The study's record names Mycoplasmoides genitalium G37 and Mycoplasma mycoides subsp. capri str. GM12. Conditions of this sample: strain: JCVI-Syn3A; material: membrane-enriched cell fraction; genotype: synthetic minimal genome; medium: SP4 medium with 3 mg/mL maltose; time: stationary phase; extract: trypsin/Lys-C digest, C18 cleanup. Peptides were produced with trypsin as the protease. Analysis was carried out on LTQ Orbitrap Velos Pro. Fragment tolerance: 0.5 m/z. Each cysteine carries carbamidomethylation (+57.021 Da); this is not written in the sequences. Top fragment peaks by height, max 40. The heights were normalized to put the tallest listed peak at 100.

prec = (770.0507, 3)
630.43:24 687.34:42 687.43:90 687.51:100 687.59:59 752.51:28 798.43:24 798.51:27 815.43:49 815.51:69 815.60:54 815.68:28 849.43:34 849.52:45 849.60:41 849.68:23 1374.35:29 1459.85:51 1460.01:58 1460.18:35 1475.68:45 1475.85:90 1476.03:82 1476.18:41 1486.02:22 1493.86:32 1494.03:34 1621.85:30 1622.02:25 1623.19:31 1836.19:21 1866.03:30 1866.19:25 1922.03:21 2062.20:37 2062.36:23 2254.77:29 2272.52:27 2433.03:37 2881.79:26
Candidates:
* TDLIENYPGFETIQGPDLASK - 90%
Mods: none; Formula: C103H158N24O36; Mass error: +1.4 ppm; Explained intensity: 33%; Cleavages seen: 6 of 20; Protein match: Thioredoxin reductase (trxB, A0AAE2EJ00); Residues: 49-69; Neutral mass: 2307.130 Da; Order not shown by the fragments: T1-I4, E5-N6, P8-I13, P16-K21
Matched peaks:
mz,ion
630.43,y6
687.51,y7
798.51,y8-17
815.51,y8
849.52,b7
1460.01,y14
1475.85,b13-18
1494.03,b13
1621.85,b14
1623.19,y15
1866.03,y17